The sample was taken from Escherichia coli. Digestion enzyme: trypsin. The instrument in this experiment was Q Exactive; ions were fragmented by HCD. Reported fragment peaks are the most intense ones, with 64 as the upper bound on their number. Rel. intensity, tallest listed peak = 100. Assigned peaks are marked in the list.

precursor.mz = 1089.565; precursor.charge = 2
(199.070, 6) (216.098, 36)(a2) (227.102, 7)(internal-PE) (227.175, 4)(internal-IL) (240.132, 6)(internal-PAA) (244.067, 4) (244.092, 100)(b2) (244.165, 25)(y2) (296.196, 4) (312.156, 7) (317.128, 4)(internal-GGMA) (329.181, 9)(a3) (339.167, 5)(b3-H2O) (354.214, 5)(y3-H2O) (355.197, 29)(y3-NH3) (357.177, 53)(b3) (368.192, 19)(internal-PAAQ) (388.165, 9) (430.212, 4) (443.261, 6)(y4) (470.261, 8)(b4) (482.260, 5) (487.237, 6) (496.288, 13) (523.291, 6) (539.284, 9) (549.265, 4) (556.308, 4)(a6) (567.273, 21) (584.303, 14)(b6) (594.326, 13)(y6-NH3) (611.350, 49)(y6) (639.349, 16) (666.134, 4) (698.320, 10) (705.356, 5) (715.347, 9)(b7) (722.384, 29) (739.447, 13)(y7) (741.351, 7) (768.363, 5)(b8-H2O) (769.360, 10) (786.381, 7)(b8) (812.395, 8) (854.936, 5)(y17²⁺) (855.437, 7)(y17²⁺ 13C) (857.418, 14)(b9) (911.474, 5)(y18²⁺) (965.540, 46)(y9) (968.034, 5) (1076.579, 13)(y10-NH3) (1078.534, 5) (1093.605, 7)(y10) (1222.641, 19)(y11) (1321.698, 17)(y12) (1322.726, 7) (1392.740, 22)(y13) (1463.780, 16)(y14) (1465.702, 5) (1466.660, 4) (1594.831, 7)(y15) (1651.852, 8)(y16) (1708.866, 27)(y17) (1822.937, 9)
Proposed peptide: [+57.0215]-GEILGGMAAVEQPEKPAAQPK, about even; alternatively GE[+57.0215]ILGGMAAVEQPEKPAAQPK, less likely